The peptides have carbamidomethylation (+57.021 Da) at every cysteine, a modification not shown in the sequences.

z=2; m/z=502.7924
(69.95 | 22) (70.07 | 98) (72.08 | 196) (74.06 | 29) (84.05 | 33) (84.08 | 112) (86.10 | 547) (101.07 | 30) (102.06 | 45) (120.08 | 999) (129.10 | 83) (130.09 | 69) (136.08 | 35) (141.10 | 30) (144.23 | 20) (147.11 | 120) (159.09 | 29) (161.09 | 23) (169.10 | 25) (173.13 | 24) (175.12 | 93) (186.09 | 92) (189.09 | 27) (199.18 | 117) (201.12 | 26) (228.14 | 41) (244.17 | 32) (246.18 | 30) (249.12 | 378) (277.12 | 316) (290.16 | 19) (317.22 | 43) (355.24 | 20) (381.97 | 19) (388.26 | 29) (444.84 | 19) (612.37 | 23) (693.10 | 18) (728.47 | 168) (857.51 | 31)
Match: FEVQLAAVK (99%)
Molecular formula: C47H77N11O13; Theoretical neutral mass: 1003.5702 Da; Mass error: +0.0 ppm; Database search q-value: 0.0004; Protein match: Kinesin-like protein (SMACR_04781, A0A8S9A8R2); Neutral mass: 1003.570 Da
Peak assignments:
72.08,Imm-V
84.05,Imm-E-H2O
84.08,Imm-K-NH3
86.10,Imm-L/I
101.07,Imm-Q
102.06,Imm-E
120.08,Imm-F
129.10,y1-H2O
130.09,y1-NH3
147.11,y1
228.14,int(VQ)
246.18,y2
249.12,a2
277.12,b2
317.22,y3
355.24,int(LAAV)
388.26,y4
728.47,y7
857.51,y8

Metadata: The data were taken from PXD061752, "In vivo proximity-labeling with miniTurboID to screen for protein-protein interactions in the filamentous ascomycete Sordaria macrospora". The biological material was derived from Sordaria macrospora. Proximity labeling (BioID) with a smaller miniTurboID biotin ligase was tested in the filamentous fungus Sordaria macrospora, using the STRIPAK interactor SCI1 as bait. Strains expressing SCI1-TurboID, SCI1-miniTurboID (complementing a sci1 deletion) or free TurboID (control) were grown in three biological replicates, and biotinylated proteins were enriched and identified by label-free LC-MS. Recorded for this sample: material: mycelium, biotin affinity-enriched proteins; medium: Biomalt maize medium. Digestion: trypsin. MS used: Q Exactive HF. Note that fragments of known charge are reported as if singly charged.